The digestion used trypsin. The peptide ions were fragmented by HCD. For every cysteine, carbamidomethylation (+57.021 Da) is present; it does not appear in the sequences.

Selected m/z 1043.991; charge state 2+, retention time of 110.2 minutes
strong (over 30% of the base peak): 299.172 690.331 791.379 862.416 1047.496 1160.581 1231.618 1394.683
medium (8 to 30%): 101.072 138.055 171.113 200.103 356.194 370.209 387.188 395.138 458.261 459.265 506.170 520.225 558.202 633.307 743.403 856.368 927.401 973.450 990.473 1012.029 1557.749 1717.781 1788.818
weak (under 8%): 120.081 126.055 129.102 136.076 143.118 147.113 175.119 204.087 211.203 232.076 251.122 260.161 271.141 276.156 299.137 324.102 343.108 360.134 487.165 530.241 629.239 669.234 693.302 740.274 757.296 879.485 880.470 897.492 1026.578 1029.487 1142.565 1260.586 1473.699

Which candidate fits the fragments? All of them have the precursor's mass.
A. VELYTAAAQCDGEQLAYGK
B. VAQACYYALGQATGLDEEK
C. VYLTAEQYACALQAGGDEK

VAQACYYALGQATGLDEEK, labeled B. Counting the matched b and y ions gives 1 for A, 22 for B and 3 for C.

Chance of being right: 0.99
Annotation: 1047.496: y10 | 1231.618: y12 | 1160.581: y11 | 1394.683: y13 | 791.379: y7 | 690.331: y6 | 299.172: b3 | 862.416: y8 | 101.072: Q immonium | 520.225: y4 | 1557.749: y14 | 370.209: b4 | 1717.781: y15 | 200.103: internal-AQ | 171.113: b2 | 1788.818: y16 | 990.473: y9 | 558.202: internal-ACYY | 395.138: internal-ACY | 387.188: y3-H2O | 973.450: y9-NH3 | 633.307: y5 | 927.401: b8 | 856.368: b7 | 487.165: internal-CYY | 232.076: internal-AC | 136.076: Y immonium | 530.241: b5 | 360.134: internal-QAC | 276.156: y2 | 271.141: internal-AQA | 129.102: y1-H2O | 147.113: y1 | 143.118: a2 | 324.102: internal-CY | 1029.487: y10-H2O | 693.302: b6 | 1142.565: y11-H2O